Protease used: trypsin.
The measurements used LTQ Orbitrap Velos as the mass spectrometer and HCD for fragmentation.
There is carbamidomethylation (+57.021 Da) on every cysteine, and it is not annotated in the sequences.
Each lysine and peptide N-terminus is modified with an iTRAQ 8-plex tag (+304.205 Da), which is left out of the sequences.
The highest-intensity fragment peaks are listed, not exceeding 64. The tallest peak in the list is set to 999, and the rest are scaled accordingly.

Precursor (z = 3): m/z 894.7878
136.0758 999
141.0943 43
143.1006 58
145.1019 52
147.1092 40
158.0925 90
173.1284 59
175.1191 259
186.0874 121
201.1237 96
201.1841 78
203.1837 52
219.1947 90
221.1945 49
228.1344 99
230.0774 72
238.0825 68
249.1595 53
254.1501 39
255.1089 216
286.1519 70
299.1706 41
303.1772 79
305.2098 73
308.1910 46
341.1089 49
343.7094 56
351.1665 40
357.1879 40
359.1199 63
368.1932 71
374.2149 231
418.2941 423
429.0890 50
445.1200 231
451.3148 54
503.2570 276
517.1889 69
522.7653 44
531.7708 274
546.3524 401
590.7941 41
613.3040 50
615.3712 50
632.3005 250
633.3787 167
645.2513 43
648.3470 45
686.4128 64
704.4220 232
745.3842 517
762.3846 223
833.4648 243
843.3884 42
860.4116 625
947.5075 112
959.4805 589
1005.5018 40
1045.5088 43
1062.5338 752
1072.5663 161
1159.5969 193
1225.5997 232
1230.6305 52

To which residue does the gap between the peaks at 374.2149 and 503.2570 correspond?
Measured gap 129.0421 versus residue mass 129.0426: a match to glutamate (E).

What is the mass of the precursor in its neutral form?
The calculation (m/z − 1.00728) × 3 returns 2681.342 Da.

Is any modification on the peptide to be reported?
None to report.

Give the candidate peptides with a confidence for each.
LQSAENDYINASLVDIEEAQR [0.99]

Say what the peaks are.
y1 at 175.1191 | y2 at 303.1772 | y3 at 374.2149 | y4 at 503.2570 | y5 at 632.3005 | y6 at 745.3842 | y7 at 860.4116 | y8 at 959.4805 | y9 at 1072.5663 | y10 at 1159.5969 | y11 at 1230.6305 | b1 at 418.2941 | b2 at 546.3524 | b4 at 704.4220 | b5 at 833.4648 | b6 at 947.5075 | b7 at 1062.5338 | b8 at 1225.5997 | y1-NH3 at 158.0925 | y2-NH3 at 286.1519 | y3-NH3 at 357.1879 | y7-NH3 at 843.3884 | b3-H2O at 615.3712 | b4-H2O at 686.4128 | b7-NH3 at 1045.5088 | SL-CO internal at 173.1284 | NA internal at 186.0874 | SL internal at 201.1237 | IN internal at 228.1344 | ND internal at 230.0774 | INA internal at 299.1706 | END-H2O internal at 341.1089 | END internal at 359.1199 | imm Y at 136.0758 | cleaved tag at 305.2098